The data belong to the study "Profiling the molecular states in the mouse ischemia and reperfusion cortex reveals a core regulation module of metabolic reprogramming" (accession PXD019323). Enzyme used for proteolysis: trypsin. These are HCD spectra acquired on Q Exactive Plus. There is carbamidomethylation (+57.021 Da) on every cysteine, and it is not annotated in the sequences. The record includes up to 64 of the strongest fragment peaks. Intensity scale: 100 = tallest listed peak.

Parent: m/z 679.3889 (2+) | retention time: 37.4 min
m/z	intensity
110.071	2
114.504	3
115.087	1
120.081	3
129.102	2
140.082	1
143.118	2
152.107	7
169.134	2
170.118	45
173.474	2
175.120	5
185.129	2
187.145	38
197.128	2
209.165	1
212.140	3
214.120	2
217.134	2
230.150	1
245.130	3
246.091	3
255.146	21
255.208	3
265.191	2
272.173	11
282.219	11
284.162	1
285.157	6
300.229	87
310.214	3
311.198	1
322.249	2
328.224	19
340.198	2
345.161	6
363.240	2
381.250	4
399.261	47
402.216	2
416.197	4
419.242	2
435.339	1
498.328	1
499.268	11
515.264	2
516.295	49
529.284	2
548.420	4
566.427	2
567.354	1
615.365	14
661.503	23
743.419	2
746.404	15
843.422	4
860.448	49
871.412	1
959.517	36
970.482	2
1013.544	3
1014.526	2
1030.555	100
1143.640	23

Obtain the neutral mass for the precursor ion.
1356.763 Da. Working: subtract the proton mass 1.00728 from the m/z, then multiply by 2.

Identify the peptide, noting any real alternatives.
K(+86.04)LAVNMVPFPR
Match confidence: 0.90

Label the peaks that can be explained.
mz,ion
120.081,imm(F)
169.134,VP-CO internal
175.120,y1
185.129,LA internal
187.145,a1
197.128,VP internal
214.120,VN internal
217.134,PF-CO internal
245.130,PF internal
246.091,NM internal
255.146,y2-NH3
272.173,y2
285.157,AVN internal
300.229,a2
310.214,b2-H2O
311.198,b2-NH3
328.224,b2
345.161,VNM internal
381.250,b3-H2O
399.261,b3
402.216,y3-NH3
416.197,AVNM internal
419.242,y3
498.328,b4
499.268,y4-NH3
516.295,y4
615.365,y5
743.419,b6
746.404,y6
843.422,y7-NH3
860.448,y7
959.517,y8
1030.555,y9
1143.640,y10

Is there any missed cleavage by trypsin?
Zero missed sites.

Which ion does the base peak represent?
mz=1030.555; ion=y9; description=the last 9 residues (AVNMVPFPR), charge 1+